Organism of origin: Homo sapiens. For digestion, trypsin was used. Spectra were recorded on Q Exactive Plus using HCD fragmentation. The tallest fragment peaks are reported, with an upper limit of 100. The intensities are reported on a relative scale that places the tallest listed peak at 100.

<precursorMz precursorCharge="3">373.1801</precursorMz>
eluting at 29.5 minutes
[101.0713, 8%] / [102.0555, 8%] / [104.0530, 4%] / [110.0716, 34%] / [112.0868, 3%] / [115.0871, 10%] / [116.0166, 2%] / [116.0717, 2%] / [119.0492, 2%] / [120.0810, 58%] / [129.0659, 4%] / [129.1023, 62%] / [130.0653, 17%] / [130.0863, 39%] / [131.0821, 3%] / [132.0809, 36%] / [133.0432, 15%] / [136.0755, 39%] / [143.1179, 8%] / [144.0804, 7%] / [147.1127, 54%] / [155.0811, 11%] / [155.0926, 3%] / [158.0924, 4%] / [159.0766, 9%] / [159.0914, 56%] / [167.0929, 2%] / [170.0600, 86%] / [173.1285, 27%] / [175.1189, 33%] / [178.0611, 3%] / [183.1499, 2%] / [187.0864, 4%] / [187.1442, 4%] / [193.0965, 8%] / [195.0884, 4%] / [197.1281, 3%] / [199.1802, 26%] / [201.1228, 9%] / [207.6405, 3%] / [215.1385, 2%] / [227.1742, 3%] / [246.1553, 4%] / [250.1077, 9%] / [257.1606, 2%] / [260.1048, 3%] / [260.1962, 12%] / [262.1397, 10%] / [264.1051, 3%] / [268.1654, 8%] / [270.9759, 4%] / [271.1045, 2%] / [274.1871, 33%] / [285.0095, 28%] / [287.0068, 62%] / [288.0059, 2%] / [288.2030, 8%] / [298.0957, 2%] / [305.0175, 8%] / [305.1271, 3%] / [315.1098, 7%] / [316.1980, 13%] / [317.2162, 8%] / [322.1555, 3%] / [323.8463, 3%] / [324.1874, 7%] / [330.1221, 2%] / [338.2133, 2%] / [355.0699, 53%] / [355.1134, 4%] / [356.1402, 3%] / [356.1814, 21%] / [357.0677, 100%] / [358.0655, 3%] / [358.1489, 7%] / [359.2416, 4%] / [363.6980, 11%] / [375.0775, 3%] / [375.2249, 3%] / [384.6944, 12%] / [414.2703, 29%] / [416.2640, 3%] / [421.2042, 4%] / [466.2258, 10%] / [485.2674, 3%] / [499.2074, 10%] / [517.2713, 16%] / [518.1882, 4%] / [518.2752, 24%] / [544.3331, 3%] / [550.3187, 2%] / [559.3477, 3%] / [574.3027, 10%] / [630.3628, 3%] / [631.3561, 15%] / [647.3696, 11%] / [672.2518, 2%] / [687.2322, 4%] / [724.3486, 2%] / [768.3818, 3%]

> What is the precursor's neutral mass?
Take the m/z, subtract 1.00728, multiply what remains by 3, and you get 1116.518 Da.

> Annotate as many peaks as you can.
{"y1 +K": 147.1127, "y2 +L": 260.1962, "y3 +G": 317.2162, "y4 +P": 414.2703, "y4(2+)": 207.6405, "y5 +C[+57.0215]": 574.3027, "y6(2+) +H": 356.1814, "y7 +G": 768.3818, "y7(2+)": 384.6944, "y8(2+) +Y": 466.2258, "y1-H2O": 129.1023, "y1-NH3": 130.0863, "a2": 322.1555, "PGL internal": 268.1654, "C[+57.0215]PG internal": 315.1098, "YGH internal": 358.1489, "immonium H": 110.0716, "immonium C(cam)": 133.0432, "immonium Y": 136.0755, "immonium W": 159.0914}

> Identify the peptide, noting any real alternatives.
1. WYGHC[+57.0215]PGLK 99%

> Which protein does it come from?
Pyruvate dehydrogenase E1 component subunit beta, mitochondrial (PDHB, P11177), residues 165 to 173.

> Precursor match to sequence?
Since the calculated m/z is 373.1798, the error works out to +0.9 ppm.

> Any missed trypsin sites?
None.

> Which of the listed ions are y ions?
y1, y2, y3, y4, y5, y6, y7 and y8.